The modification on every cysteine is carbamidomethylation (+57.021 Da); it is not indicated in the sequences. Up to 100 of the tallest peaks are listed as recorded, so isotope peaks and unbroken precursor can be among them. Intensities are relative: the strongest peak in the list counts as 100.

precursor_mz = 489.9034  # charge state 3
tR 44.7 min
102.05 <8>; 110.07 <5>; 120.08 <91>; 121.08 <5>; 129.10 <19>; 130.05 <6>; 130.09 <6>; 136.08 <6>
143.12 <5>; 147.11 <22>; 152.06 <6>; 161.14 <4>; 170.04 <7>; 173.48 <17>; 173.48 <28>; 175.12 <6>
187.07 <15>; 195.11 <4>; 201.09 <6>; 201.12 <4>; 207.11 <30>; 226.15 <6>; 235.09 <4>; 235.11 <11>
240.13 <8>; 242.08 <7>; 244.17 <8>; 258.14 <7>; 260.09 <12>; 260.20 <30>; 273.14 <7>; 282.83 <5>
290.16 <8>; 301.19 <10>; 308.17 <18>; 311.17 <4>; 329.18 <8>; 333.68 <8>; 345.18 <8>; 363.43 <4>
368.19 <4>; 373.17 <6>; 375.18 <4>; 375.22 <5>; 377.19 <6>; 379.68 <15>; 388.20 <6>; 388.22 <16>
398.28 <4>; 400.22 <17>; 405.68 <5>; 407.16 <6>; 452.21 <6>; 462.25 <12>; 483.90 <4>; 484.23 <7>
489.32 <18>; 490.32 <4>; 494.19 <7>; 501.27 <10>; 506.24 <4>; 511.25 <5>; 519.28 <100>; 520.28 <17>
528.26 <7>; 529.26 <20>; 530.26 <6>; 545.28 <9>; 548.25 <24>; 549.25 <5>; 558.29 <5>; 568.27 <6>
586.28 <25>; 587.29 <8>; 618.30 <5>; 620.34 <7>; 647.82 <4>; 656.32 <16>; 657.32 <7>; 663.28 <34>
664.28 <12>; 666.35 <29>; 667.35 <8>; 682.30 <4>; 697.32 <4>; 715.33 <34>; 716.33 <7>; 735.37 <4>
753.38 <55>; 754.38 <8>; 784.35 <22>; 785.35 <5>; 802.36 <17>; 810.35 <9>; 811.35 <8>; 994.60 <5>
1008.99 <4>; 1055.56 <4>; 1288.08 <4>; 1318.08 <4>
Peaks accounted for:
- y1 +K, 147.11
- y2 +L, 260.20
- y3 +D, 375.22
- y4 +S, 462.25
- y5 +G, 519.28
- y6 +F, 666.35
- y6^2, 333.68
- y7 +S, 753.38
- y7^2, 377.19
- b2 +KE, 258.14
- b3 +A, 329.18
- b4 +A, 400.22
- b5 +E, 529.26
- b6 +G, 586.28
- b7 +E, 715.33
- b8 +S, 802.36
- y1-18, 129.10
- y1-17, 130.09
- y5-18, 501.27
- y7-18, 735.37
- y7-18^2, 368.19
- b2-18, 240.13
- b3-18, 311.17
- b5-18, 511.25
- b6-18, 568.27
- b7-18, 697.32
- b8-18, 784.35
- a3, 301.19
- a6, 558.29
- p-18^3, 483.90
- EG internal, 187.07
- EA internal, 201.09
- SF-28 internal, 207.11
- SF internal, 235.11
- GSD-18 internal, 242.08
- GSD internal, 260.09
- GSDL internal, 373.17
- FGSD internal, 407.16
- imm. E, 102.05
- imm. F, 120.08
- imm. F M+1, 121.08
- p-18^3 M+1, 484.23
- y5 M+1, 520.28
- b5 M+1, 530.26
- b6 M+1, 587.29
- y6 M+1, 667.35
- b7 M+1, 716.33
- y7 M+1, 754.38
- b8-18 M+1, 785.35
Best hit: KEAAEGESFGSDLK
Estimated confidence: 99%
PTMs: none
Matched intensity: 64%
Backbone bonds with an ion: 12 of 13
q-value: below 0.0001
Taxon: Chlamydomonas reinhardtii
Order not shown by the fragments: K1-E2

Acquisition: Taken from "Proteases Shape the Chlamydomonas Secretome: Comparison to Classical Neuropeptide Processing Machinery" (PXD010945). Sample source (organism): Chlamydomonas reinhardtii. Soluble mating secretome separated by SDS-PAGE, gel slices in-gel digested with trypsin; nanoUPLC C18 reversed-phase, 3-35% acetonitrile gradient, Orbitrap Fusion DDA; Mascot search. Sample details: material: soluble secretome of mating gametes; extract: SDS-PAGE gel slice, tryptic digest. The digestion used trypsin. Instrument: Orbitrap Fusion, HCD.